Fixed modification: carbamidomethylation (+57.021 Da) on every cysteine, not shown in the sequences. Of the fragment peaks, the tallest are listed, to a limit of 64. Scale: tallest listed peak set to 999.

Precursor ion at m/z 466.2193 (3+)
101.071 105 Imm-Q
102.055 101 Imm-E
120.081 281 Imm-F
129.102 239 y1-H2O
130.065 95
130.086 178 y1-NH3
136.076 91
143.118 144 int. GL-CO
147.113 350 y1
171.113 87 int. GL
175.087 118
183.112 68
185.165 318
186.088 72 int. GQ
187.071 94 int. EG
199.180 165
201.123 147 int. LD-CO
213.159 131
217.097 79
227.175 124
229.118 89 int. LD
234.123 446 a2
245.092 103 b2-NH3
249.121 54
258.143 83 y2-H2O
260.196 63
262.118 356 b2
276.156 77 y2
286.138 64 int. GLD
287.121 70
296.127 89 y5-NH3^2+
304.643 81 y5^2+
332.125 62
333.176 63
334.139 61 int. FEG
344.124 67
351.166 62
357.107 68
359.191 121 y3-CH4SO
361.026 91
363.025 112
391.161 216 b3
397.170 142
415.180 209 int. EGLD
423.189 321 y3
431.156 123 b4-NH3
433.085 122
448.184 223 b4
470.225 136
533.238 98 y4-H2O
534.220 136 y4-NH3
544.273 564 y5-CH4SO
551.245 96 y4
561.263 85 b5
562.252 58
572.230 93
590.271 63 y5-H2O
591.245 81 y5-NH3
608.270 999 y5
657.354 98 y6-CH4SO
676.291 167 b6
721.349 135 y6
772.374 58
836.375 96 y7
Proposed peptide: NFEGLDLGQM(ox)EK
Estimated confidence: firm
Modified residues: oxidation on M10
Monoisotopic mass: 1395.6340 Da
Error: +1.5 ppm
Matched intensity: 74%
Cleavages seen: 10 of 11

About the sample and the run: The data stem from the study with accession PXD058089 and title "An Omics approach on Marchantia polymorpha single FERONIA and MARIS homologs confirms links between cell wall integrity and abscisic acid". Taxon: Marchantia polymorpha. Experimental condition: run type: fraction series; material: thallus with rhizoids; pooled conditions: Tak-1, Tak-2, Mpfer-1, Mpmri-1; extract: strong cation exchange fractionation; fraction: SCX fraction 5. Digestion of the proteins employed trypsin. For these measurements the instrument was Q Exactive Plus and fragmentation was done by HCD.